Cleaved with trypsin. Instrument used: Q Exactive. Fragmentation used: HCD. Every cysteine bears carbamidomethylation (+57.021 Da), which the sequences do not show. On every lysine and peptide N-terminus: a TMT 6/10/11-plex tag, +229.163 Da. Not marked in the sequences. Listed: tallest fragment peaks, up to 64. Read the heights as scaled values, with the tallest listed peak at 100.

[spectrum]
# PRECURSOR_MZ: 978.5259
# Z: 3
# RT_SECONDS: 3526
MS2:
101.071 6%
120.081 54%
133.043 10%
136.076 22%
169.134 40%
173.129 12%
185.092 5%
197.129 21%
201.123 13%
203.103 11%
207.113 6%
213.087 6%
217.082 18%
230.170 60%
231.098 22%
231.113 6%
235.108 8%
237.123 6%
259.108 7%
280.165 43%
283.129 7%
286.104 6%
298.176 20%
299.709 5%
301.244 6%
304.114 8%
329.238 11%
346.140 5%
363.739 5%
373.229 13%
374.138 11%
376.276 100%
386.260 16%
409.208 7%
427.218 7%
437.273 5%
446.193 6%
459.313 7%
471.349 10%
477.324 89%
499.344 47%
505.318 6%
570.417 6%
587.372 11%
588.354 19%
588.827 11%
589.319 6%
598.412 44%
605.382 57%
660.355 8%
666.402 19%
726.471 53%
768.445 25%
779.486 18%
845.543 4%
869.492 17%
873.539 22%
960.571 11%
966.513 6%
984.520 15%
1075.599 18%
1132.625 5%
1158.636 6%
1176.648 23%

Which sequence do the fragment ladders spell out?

Precursor: m/z 978.5259; charge: 3+; neutral mass: 2932.556 Da.

y series, C-terminal residue first, counted from water plus a proton (19.018):
y1 376.276: +357.258 = K(+229.16)
y2 477.324: +101.048 = T
y3 605.382: +128.058 = Q
y4 768.445: +163.063 = Y
y5 869.492: +101.047 = T
y6 984.520: +115.028 = D
Step from the final y ion to the whole peptide (MH+): 1949.04 = a gap (residues unknown)

b ladder, read from the N-terminal end, beginning with a proton (1.007):
b1 329.238: +328.231 = V with the terminal +229.16
b2 386.260: +57.022 = G
b3 499.344: +113.084 = L/I
b4 598.412: +99.068 = V
b5 726.471: +128.059 = Q
b6 873.539: +147.068 = F
b7 960.571: +87.032 = S
b8 1075.599: +115.028 = D
b9 1176.648: +101.049 = T

From b 1176.648, y 984.520 and the neutral mass: 773.40 = a gap (residues unknown)

These singly charged ions give only part of the sequence: VGLVQFSDT<773.40>DTYQTK. I and L are not distinguished.

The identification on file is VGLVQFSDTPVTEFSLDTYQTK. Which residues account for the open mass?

PVTEFSL weighs 773.396, for the gap of 773.40.
Total: 2932.548 Da calculated, 2932.556 Da from the precursor.

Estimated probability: 0.99
What each peak is: [(101.071, "immonium Q"), (120.081, "immonium F"), (136.076, "immonium Y"), (169.134, "internal-PV-28"), (173.129, "internal-VT-28"), (197.129, "internal-PV"), (201.123, "internal-VT"), (203.103, "internal-TE-28"), (207.113, "internal-FS-28"), (213.087, "internal-TE-18"), (217.082, "internal-DT"), (230.170, "cleaved tag"), (231.098, "internal-TE"), (235.108, "internal-FS"), (280.165, "internal-TPV-18"), (286.104, "internal-SDT-18"), (298.176, "internal-TPV"), (301.244, "a1"), (304.114, "internal-SDT"), (329.238, "b1"), (376.276, "y1"), (386.260, "b2"), (427.218, "internal-PVTE"), (459.313, "y2-18"), (471.349, "a3"), (477.324, "y2"), (499.344, "b3"), (570.417, "a4"), (587.372, "y3-18"), (588.354, "y3-17"), (598.412, "b4"), (605.382, "y3"), (726.471, "b5"), (768.445, "y4"), (845.543, "a6"), (869.492, "y5"), (873.539, "b6"), (960.571, "b7"), (966.513, "y6-18"), (984.520, "y6"), (1075.599, "b8"), (1158.636, "b9-18"), (1176.648, "b9")]